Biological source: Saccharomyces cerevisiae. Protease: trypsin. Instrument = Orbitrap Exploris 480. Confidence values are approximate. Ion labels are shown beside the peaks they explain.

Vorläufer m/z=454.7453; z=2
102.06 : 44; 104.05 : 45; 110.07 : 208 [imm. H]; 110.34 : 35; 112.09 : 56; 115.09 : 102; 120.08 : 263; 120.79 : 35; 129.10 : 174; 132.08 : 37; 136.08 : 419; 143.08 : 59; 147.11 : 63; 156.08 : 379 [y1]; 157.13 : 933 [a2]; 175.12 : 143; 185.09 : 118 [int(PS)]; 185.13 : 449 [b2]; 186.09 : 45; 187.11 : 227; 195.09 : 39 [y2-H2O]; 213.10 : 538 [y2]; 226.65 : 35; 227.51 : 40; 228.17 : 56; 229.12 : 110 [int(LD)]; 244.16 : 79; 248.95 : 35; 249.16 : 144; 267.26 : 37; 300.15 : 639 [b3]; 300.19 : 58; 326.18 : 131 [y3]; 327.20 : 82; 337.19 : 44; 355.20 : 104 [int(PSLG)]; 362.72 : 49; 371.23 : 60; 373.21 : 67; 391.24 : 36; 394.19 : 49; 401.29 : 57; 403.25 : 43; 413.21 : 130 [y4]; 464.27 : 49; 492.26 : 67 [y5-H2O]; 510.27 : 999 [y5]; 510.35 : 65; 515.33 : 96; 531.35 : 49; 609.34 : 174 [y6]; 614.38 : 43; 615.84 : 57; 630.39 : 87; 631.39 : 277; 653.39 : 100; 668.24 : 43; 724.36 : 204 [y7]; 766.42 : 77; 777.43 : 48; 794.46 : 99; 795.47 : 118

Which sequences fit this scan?
* ALDVPSLGH (almost certain, 99%)

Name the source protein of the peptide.
Alanine--glyoxylate aminotransferase 1 (AGX1, P43567), residues 23 to 31.

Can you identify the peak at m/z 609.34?
m/z 609.34 is assigned as y6, that is, the last 6 residues (VPSLGH), charge 1+.